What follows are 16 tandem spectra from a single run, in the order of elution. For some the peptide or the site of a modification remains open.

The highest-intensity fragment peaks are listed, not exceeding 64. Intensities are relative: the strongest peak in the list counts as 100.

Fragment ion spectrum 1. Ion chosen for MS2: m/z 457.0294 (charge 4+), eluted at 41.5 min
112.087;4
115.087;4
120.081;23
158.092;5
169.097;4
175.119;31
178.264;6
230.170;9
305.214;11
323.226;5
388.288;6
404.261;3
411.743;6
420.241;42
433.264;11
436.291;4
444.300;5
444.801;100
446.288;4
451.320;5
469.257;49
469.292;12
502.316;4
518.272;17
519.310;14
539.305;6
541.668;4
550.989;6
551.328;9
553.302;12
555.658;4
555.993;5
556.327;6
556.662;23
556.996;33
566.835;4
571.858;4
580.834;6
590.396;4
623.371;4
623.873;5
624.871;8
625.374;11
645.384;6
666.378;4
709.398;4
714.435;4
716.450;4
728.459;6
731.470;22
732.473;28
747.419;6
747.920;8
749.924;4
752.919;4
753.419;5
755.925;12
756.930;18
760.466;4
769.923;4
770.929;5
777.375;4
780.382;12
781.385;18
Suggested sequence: [+304.2071]-DVFRDPALK[+304.2071]R, 0.99
Molecular formula: C70[13C]14H139N19[15N]4O21 | Theoretical neutral mass: 1824.0867 Da | Share of listed intensity explained: 49% | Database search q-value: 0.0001 | Source protein: Large ribosomal subunit protein eL27 (Rpl27, P61358) | Location: 99-108 | Neutral mass: 1824.088 Da
Peak annotations: y5^2 444.80, b5^2 469.26, b1 420.24, y1 175.12, Imm-F 120.08, int(VFRD) 518.27, b2 519.31, y9^3 469.29, b7^2 553.30, whole tag 305.21, y8-NH3^2 645.38, b4^2 411.74, y1-NH3 158.09, int(PA) 169.10, y6^2 502.32, b3 666.38, y5-NH3^2 436.29, y2-NH3 590.40, Imm-R-NH3 112.09

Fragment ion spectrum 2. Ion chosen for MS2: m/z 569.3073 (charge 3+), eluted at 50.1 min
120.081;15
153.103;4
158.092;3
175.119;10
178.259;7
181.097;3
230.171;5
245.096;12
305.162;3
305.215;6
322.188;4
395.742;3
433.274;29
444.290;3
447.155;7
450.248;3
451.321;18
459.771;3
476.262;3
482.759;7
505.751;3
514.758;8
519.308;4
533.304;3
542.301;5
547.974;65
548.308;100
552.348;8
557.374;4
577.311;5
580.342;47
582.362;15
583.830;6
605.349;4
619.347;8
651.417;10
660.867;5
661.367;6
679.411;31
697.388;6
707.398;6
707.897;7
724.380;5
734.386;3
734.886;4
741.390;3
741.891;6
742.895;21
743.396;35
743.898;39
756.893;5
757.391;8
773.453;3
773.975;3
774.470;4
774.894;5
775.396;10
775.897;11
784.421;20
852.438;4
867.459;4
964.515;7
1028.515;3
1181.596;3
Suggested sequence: [+304.2071]-RISEQFTAM[+15.9949]FR, 0.90
Molecular formula: C69[13C]7H121N19[15N]2O21S | Theoretical neutral mass: 1704.8942 Da | Share of listed intensity explained: 37% | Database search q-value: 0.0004 | Neutral mass: 1704.900 Da
Peak annotations: precursor-CH4SO^3 isotope 548.31, precursor-CH4SO^3 547.97, Imm-F 120.08, y1 175.12, b8^2 619.35, b10-H2O^2 757.39, whole tag 305.22, b7^2 583.83, y6-CH4SO 724.38, y5-CH4SO 577.31, y7-CH4SO 852.44, b2-NH3 557.37, y2 322.19, y2-NH3 305.16, b5^2 459.77, y4-CH4SO 476.26, b4^2 395.74, b6^2 533.30, y10-CH4SO 1181.60, y1-NH3 158.09, b4-NH3 773.45
Likely co-fragmented peptide: [+304.2071]-QFVPM[+15.9949]SDMK[+304.2071] (3+, m/z 569.64): y1 451.32, b2 580.34, y2 582.36, b3 679.41, y3 697.39, y4 784.42, y6 1028.52

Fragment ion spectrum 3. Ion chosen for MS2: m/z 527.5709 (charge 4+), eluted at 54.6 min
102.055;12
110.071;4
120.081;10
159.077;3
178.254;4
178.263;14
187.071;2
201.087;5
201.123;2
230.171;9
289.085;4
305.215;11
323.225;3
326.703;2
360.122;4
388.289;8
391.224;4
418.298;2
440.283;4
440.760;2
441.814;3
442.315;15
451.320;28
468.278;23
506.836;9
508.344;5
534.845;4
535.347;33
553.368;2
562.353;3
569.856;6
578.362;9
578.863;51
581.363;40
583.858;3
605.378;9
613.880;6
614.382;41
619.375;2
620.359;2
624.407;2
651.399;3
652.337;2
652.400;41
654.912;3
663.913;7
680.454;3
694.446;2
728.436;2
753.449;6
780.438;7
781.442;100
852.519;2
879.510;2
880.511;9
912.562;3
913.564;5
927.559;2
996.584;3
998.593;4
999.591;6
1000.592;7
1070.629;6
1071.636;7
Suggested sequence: [+304.2071]-YLAEVASGEK[+304.2071]K[+304.2071], 0.99
Molecular formula: C77[13C]21H162N16[15N]6O27 | Theoretical neutral mass: 2106.2506 Da | Share of listed intensity explained: 74% | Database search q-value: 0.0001 | Source protein: 14-3-3 protein eta (Ywhah, P68510) | Location: 133-143 | Neutral mass: 2106.254 Da
Peak annotations: b4 781.44, y5^2 578.86, b3 652.40, y6^2 614.38, b2 581.36, y4^2 535.35, y1 451.32, b1 468.28, y2^2 442.32, Imm-E 102.06, whole tag 305.22, b5 880.51, y3^2 506.84, y6-H2O^2 605.38, y7^2 663.91, y5-H2O^2 569.86, a4 753.45, int(AE) 201.09, a1 440.28, int(AS) 159.08, y7-H2O^2 654.91, int(EK[+304.2071]) 562.35, a2 553.37, y8^2 728.44, int(GEK[+304.2071]) 619.38, a3 624.41, a5 852.52, int(GE) 187.07

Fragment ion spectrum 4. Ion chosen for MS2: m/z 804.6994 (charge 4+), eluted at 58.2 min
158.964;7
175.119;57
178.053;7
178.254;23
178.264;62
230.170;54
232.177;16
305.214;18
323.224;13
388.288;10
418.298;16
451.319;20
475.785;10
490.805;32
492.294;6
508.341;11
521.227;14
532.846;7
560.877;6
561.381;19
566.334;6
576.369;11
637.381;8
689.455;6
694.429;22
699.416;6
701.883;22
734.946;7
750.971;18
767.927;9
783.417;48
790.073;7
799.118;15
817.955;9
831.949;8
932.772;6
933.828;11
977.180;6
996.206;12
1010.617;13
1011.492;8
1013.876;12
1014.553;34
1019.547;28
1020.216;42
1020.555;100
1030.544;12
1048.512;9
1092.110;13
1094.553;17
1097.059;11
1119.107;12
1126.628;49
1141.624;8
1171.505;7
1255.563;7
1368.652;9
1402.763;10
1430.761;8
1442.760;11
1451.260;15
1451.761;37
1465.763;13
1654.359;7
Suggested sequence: [+304.2071]-LTGIK[+304.2071]HELQANC[+57.0215]YEEVK[+304.2071]DR, 0.90
Molecular formula: C122[13C]21H234N32[15N]6O42S | Theoretical neutral mass: 3214.7590 Da | Share of listed intensity explained: 19% | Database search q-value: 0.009 | Source protein: Cofilin-1 (Cfl1, P18760) | Location: 128-146 | Neutral mass: 3214.768 Da
Peak annotations: y1 175.12, b18^3 1014.55, b7^2 694.43, b5^2 561.38, b8^2 750.97, whole tag 305.21, b1 418.30, b3 576.37, y5^2 475.79, b4 689.46

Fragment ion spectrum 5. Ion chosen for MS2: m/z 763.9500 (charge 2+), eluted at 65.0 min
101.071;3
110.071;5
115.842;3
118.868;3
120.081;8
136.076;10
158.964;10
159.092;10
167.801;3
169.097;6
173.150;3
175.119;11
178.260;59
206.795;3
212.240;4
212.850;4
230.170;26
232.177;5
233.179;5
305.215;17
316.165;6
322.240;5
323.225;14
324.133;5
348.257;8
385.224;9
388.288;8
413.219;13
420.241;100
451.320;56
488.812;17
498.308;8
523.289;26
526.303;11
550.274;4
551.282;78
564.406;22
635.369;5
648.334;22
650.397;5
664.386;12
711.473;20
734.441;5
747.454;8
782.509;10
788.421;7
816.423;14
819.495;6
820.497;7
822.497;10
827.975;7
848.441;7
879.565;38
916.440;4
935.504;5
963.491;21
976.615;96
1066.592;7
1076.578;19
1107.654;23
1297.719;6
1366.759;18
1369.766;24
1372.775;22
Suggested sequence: [+304.2071]-DMPPAFIK[+304.2071], 0.99
Molecular formula: C59[13C]14H117N11[15N]4O17S | Theoretical neutral mass: 1525.8824 Da | Share of listed intensity explained: 62% | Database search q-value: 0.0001 | Neutral mass: 1525.885 Da
Peak annotations: b1 420.24, y6 976.62, b2 551.28, y1 451.32, y5 879.57, a2 523.29, y7 1107.65, y2 564.41, b3 648.33, b6 963.49, y3 711.47, b7 1076.58, y6^2 488.81, whole tag 305.22, b5 816.42, int(PPAF) 413.22, int(PPAFI) 526.30, y4 782.51, Imm-F 120.08, int(PA) 169.10, int(PAF) 316.17, a6 935.50

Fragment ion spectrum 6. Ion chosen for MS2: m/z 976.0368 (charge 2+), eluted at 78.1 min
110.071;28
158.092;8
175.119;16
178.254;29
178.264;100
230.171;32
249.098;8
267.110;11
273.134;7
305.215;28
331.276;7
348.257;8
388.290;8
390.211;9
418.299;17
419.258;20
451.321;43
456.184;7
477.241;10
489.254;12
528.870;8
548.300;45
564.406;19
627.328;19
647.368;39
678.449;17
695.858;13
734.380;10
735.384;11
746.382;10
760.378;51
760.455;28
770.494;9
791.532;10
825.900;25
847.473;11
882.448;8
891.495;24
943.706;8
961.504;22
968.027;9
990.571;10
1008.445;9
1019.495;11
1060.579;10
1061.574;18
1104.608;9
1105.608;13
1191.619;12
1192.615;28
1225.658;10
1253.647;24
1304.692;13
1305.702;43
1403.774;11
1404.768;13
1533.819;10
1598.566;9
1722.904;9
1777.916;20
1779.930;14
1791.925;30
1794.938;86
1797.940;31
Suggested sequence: [+304.2071]-NEVLMVNIGSLSTGGR, 0.99
Molecular formula: C76[13C]7H144N22[15N]2O27S | Theoretical neutral mass: 1950.0529 Da | Share of listed intensity explained: 28% | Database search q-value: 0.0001 | Neutral mass: 1950.059 Da
Peak annotations: b2 548.30, b3 647.37, b4 760.46, whole tag 305.22, b5 891.50, y10 961.50, b1 419.26, y1 175.12, y14 isotope 1404.77, y13 1304.69, y12 1191.62, y14 1403.77, y9 847.47, y5 477.24, y11 1060.58, b6 990.57, y8 734.38, b7 1104.61, y4 390.21, y1-NH3 158.09

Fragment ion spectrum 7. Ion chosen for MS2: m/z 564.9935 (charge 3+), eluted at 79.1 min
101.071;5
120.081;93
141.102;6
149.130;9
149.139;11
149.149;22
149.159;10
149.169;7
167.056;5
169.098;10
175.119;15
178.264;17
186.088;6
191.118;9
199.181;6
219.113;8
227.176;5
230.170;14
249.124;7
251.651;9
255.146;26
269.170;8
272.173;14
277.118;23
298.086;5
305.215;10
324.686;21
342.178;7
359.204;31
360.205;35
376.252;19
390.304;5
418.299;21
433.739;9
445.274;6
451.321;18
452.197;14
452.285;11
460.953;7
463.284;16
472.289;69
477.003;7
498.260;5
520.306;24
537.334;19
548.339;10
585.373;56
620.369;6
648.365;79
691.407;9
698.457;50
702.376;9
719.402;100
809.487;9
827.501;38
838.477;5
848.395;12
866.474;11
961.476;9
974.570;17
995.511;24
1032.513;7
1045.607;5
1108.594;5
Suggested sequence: [+304.2071]-ASGQAFELILSPR, 0.99
Molecular formula: C70[13C]7H126N18[15N]2O22 | Theoretical neutral mass: 1691.9531 Da | Share of listed intensity explained: 70% | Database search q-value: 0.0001 | Source protein: Stathmin (Stmn1, P54227) | Location: 15-27 | Neutral mass: 1691.959 Da
Peak annotations: b5 719.40, Imm-F 120.08, b4 648.37, y4 472.29, y5 585.37, y6 698.46, y7 827.50, y3 359.20, y2-NH3 255.15, b3 520.31, b7 995.51, int(FE) 277.12, b1 376.25, y8 974.57, b2 463.28, y1 175.12, y2 272.17, b6 866.47, whole tag 305.22, int(AF-CO) 191.12, b5-NH3 702.38, a5 691.41, y7-H2O 809.49, int(AF) 219.11, y3-NH3 342.18, int(FE-CO) 249.12, int(GQ) 186.09, int(LI-CO) 199.18, a4 620.37, b2-H2O 445.27, int(LI) 227.18, b8 1108.59, a6 838.48, y9 1045.61, Imm-Q 101.07

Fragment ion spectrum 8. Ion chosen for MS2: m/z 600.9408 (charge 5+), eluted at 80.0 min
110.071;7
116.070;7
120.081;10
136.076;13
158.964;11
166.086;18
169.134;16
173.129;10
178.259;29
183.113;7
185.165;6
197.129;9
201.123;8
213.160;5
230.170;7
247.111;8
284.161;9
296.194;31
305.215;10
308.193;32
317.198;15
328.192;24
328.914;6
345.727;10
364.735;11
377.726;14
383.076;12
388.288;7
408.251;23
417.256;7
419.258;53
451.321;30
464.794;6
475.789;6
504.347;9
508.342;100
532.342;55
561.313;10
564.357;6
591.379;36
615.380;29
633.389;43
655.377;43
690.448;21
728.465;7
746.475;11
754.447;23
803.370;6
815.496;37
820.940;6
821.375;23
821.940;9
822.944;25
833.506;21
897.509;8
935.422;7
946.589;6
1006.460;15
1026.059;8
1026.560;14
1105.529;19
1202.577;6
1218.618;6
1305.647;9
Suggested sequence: [+304.2071]-NITLSLVANPSHLEAADPVVM[+15.9949]GK[+304.2071], 0.99
Molecular formula: C120[13C]14H224N30[15N]4O40S | Theoretical neutral mass: 2999.6611 Da | Share of listed intensity explained: 66% | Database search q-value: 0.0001 | Source protein: 2-oxoglutarate dehydrogenase complex component E1 (Ogdh, Q60597) | Location: 365-387 | Neutral mass: 2999.668 Da
Peak annotations: y2 508.34, b2 532.34, b1 419.26, y3 655.38, b3 633.39, b5-H2O 815.50, y3-CH4SO 591.38, y3-CH4SO^2 296.19, y1 451.32, b3-H2O 615.38, y3^2 328.19, y4 754.45, y4-CH4SO 690.45, b5 833.51, int(PV-CO) 169.13, y4^2 377.73, b17^2 isotope 1026.56, b4 746.48, int(LS-CO) 173.13, whole tag 305.22, y4-CH4SO^2 345.73, int(PV) 197.13, a2 504.35, b17^2 1026.06, b14^2 897.51, int(LS) 201.12, int(VM[+15.9949]) 247.11, Imm-H 110.07, int(LS-H2O) 183.11, b4-H2O 728.47, b6 946.59, y6^2 475.79, int(LV-CO) 185.17, int(LV) 213.16

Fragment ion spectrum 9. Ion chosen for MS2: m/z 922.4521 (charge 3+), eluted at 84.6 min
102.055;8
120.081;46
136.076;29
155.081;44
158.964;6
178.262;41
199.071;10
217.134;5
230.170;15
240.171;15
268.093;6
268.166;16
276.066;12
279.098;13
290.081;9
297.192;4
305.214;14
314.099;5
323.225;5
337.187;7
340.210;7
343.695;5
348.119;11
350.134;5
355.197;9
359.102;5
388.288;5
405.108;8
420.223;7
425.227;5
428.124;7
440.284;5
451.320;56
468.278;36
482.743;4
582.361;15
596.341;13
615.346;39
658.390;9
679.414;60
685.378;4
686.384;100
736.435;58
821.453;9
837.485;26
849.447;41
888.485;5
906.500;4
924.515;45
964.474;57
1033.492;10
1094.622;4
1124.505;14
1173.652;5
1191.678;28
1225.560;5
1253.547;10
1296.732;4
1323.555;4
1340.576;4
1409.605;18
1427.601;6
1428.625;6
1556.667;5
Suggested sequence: [+304.2071]-YFAYDC[+57.0215]ESSFPGISTGPMK[+304.2071], 0.99
Molecular formula: C113[13C]14H187N23[15N]4O37S2 | Theoretical neutral mass: 2764.3374 Da | Share of listed intensity explained: 81% | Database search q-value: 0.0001 | Source protein: Laminin subunit beta-1 (Lamb1, P02469) | Location: 165-183 | Neutral mass: 2764.334 Da
Peak annotations: b3 686.38, y3 679.41, y4 736.44, b5 964.47, y1 451.32, Imm-F 120.08, y6 924.52, int(PG) 155.08, b4 849.45, b2 615.35, b1 468.28, Imm-Y 136.08, y9 1191.68, y5 837.49, b9-H2O 1409.61, int(PGI) 268.17, y2 582.36, whole tag 305.21, b6 1124.51, y9^2 596.34, int(YD) 279.10, int(DC[+57.0215]) 276.07, b7 1253.55, a4 821.45, int(C[+57.0215]E) 290.08, int(PGIS) 355.20, a3 658.39, int(DC[+57.0215]E) 405.11, Imm-E 102.06, y3^2 340.21, b9 1427.60, a1 440.28, a7 1225.56, b10-H2O 1556.67, int(AYD) 350.13, y6-H2O 906.50, y8 1094.62, b8 1340.58

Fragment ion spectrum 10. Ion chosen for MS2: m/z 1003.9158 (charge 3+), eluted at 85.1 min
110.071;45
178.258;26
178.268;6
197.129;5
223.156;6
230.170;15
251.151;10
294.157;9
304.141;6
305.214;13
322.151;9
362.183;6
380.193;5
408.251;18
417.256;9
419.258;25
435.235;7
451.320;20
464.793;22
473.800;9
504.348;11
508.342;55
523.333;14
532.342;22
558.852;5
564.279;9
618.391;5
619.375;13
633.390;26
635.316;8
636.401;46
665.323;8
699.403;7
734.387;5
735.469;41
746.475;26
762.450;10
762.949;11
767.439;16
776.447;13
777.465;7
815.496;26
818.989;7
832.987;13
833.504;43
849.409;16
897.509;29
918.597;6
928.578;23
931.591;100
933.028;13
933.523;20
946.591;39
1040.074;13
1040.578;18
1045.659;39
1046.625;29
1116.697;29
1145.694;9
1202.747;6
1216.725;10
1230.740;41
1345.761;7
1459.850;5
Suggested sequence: [+304.2071]-NITLSLVANPSHLEAVDPVVQGK[+304.2071], 0.99
Molecular formula: C122[13C]14H227N31[15N]4O40 | Theoretical neutral mass: 3008.7156 Da | Share of listed intensity explained: 82% | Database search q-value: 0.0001 | Source protein: 2-oxoglutarate dehydrogenase-like, mitochondrial (Ogdhl, E9Q7L0) | Location: 371-393 | Neutral mass: 3008.726 Da
Peak annotations: y6 931.59, y2 508.34, y3 636.40, Imm-H 110.07, b5 833.50, b9 1230.74, y4 735.47, b6 946.59, b7 1045.66, b14^2 897.51, b8 1116.70, y7 1046.63, b4 746.48, b5-H2O 815.50, b3 633.39, b1 419.26, b6-H2O 928.58, b2 532.34, y1 451.32, b15^2 isotope 933.52, b17^2 isotope 1040.58, b12-H2O^2 767.44, whole tag 305.21, b12^2 776.45, b15^2 933.03, y3-NH3 619.38, b13^2 832.99, b17^2 1040.07, a2 504.35, int(HL) 251.15, y9 1216.73, int(PSH) 322.15, int(PSHLE) 564.28, y8 1145.69, int(PSHLEA) 635.32, y10 1345.76, int(PSHL) 435.24, int(HLE-H2O) 362.18, int(PSH-H2O) 304.14, int(HL-CO) 223.16, a6 918.60, a9 1202.75, int(PV) 197.13, y3-H2O 618.39, int(HLE) 380.19

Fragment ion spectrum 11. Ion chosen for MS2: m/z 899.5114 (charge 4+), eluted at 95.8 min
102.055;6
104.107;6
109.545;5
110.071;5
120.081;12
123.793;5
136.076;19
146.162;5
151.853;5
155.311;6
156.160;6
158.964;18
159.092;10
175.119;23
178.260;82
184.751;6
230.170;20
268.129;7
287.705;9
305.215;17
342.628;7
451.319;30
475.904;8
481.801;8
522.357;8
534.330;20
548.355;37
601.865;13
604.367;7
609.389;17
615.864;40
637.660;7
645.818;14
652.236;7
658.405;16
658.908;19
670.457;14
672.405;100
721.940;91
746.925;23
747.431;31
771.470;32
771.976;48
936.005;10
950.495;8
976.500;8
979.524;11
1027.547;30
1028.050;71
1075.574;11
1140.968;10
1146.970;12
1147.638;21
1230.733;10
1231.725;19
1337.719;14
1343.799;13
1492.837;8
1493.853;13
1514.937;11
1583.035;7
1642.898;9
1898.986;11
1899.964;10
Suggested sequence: [+304.2071]-IRLPPGEYIVVPSTFEPNK[+304.2071]EGDFLLR, 0.90
Molecular formula: C155[13C]14H266N36[15N]4O45 | Theoretical neutral mass: 3594.0107 Da | Share of listed intensity explained: 57% | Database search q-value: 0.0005 | Source protein: Calpain-1 catalytic subunit (Capn1, O35350) | Location: 486-511 | Neutral mass: 3594.016 Da
Peak annotations: b9^2 672.41, b10^2 721.94, y15^2 isotope 1028.05, b11^2 isotope 771.98, b8^2 615.86, y4 548.36, b11^2 771.47, y10^2 isotope 747.43, y15^2 1027.55, y1 175.12, y10^2 746.93, b7^2 534.33, Imm-Y 136.08, whole tag 305.22, b3-NH3 670.46, b9 1343.80, y10 isotope 1493.85, Imm-F 120.08, b25^3 1140.97, b8 1230.73, b2^2 287.71, y10 1492.84, Imm-E 102.06

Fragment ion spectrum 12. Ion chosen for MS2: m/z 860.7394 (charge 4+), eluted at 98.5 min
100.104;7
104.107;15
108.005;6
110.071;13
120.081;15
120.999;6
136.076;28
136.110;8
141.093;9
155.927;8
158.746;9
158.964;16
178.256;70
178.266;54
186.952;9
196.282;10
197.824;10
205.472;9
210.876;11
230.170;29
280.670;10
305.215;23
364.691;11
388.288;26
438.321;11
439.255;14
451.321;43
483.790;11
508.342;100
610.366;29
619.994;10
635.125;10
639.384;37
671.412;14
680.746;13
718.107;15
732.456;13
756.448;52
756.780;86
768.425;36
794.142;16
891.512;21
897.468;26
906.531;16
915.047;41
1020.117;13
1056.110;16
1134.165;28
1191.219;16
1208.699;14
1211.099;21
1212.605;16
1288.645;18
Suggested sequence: [+304.2071]-RIQTYLESTK[+304.2071]PIIDLYEEMGK[+304.2071], 0.99
Molecular formula: C137[13C]21H258N30[15N]6O45S | Theoretical neutral mass: 3438.9254 Da | Share of listed intensity explained: 57% | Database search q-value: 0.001 | Source protein: UMP-CMP kinase (Cmpk1, Q9DBP5) | Location: 151-171 | Neutral mass: 3438.928 Da
Peak annotations: y2 508.34, b14^3 isotope 756.78, b14^3 756.45, y1 451.32, b10^2 915.05, y3 639.38, y4 768.43, b10^3 610.37, Imm-Y 136.08, b14^2 1134.17, y5 897.47, whole tag 305.22, b17^3 891.51, y8 1288.65, b10-NH3^2 906.53, b15^3 794.14, b13^3 718.11, b7 1208.70, int(PIID) 439.26, b12^2 1020.12, b5^2 483.79

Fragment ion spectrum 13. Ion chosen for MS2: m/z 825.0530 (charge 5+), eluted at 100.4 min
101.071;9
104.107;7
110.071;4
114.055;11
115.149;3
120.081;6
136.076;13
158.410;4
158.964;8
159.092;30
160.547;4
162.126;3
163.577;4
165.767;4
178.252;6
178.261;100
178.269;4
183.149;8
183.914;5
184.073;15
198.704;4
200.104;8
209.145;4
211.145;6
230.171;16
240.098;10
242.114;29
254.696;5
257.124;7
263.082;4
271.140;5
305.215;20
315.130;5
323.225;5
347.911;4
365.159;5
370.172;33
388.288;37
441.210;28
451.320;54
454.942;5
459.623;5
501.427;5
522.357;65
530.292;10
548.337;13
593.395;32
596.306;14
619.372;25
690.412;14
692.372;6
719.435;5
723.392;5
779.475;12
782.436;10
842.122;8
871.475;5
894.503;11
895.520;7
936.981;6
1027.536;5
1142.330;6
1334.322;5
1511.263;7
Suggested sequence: [+42.0106]-AQQAADK[+304.2071]YLYVDK[+304.2071]NFINNPLAQADWAAK[+304.2071], 0.90
Molecular formula: C170[13C]21H293N41[15N]6O53 | Theoretical neutral mass: 4120.2204 Da | Share of listed intensity explained: 58% | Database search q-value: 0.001 | Source protein: Myosin-9 (Myh9, Q8VDD5) | Location: 2-29 | Neutral mass: 4120.229 Da
Peak annotations: y2 522.36, y1 451.32, b3 370.17, y3 593.40, Imm-W 159.09, b2 242.11, b4 441.21, int(ADK[+304.2071]) 619.37, whole tag 305.22, int(AADK[+304.2071]) 690.41, int(PLAQAD) 596.31, Imm-Y 136.08, int(DK[+304.2071]) 548.34, y4 779.48, y5 894.50, b1 114.06, int(ADK[+304.2071]Y) 782.44, b7^2 530.29, Imm-Q 101.07, int(QA) 200.10, int(PL-CO) 183.15, int(QQ) 257.12, int(PL) 211.15, Imm-F 120.08, int(QAD) 315.13, int(QAA) 271.14

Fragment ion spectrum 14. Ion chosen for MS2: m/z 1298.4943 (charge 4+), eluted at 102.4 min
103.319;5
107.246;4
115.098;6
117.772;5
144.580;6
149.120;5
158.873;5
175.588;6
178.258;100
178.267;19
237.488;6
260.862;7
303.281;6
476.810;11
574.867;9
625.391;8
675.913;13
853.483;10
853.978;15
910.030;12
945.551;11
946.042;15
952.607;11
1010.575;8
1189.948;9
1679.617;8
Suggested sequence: [+304.2071]-QSK[+304.2071]PVTTPEEIAQVATISANGDK[+304.2071]DIGNIISDAMK[+304.2071]K[+304.2071], 0.60; else other, 0.40
Neutral mass: 5189.948 Da
Peak annotations: b10^2 isotope 853.98, b7^2 675.91, b11^2 910.03, b3^2 476.81, b3 952.61, b12^2 945.55, b10^2 853.48, b5^2 574.87, b6^2 625.39

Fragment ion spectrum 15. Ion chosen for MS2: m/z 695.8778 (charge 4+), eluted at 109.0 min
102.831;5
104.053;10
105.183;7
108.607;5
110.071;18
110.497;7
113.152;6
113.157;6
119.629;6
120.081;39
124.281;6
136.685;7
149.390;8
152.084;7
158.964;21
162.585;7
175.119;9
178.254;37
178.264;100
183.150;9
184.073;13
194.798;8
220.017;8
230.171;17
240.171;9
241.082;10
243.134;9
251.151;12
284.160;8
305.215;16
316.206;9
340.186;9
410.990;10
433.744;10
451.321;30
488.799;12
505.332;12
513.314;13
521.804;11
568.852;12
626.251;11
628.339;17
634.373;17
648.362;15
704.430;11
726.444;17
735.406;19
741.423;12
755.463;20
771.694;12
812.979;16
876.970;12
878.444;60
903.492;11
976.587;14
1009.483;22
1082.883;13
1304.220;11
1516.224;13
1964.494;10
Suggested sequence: [+304.2071]-SLEEDMFDGLILHHLFQK[+304.2071], 0.99
Molecular formula: C115[13C]14H200N26[15N]4O35S | Theoretical neutral mass: 2779.4864 Da | Share of listed intensity explained: 34% | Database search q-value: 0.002 | Source protein: Gamma-parvin (Parvg, Q9ERD8) | Location: 67-84 | Neutral mass: 2779.482 Da
Peak annotations: b5 878.44, Imm-F 120.08, y1 451.32, b6 1009.48, y10^2 755.46, Imm-H 110.07, b3 634.37, y3 726.44, whole tag 305.22, y11^2 812.98, y5 976.59, b2 505.33, y5^2 488.80, Imm-M 104.05

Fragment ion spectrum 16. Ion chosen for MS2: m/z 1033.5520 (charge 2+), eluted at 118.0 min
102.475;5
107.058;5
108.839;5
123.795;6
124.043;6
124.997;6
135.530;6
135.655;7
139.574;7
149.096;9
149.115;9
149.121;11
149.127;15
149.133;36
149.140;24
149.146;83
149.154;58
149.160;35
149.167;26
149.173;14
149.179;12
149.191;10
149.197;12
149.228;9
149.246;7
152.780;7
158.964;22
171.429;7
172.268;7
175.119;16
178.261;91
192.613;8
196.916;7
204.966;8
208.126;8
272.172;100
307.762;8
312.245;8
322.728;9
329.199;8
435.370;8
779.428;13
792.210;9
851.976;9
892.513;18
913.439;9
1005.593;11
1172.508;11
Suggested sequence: [+304.2071]-TMLELINQLDGFDPR, 0.90
Molecular formula: C85[13C]7H149N21[15N]2O28S | Theoretical neutral mass: 2065.0839 Da | Share of listed intensity explained: 19% | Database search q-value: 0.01 | Source protein: 26S proteasome regulatory subunit 7 (Psmc2, P46471) | Location: 298-312 | Neutral mass: 2065.089 Da
Peak annotations: y2 272.17, b5 892.51, y1 175.12, b4 779.43, b6 1005.59

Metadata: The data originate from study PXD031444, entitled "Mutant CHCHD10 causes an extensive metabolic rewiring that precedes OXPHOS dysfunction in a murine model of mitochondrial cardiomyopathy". Biological source: Mus musculus. The enzyme used for digestion was trypsin. Peptides were fragmented with HCD and the spectra were recorded on Orbitrap Fusion Lumos.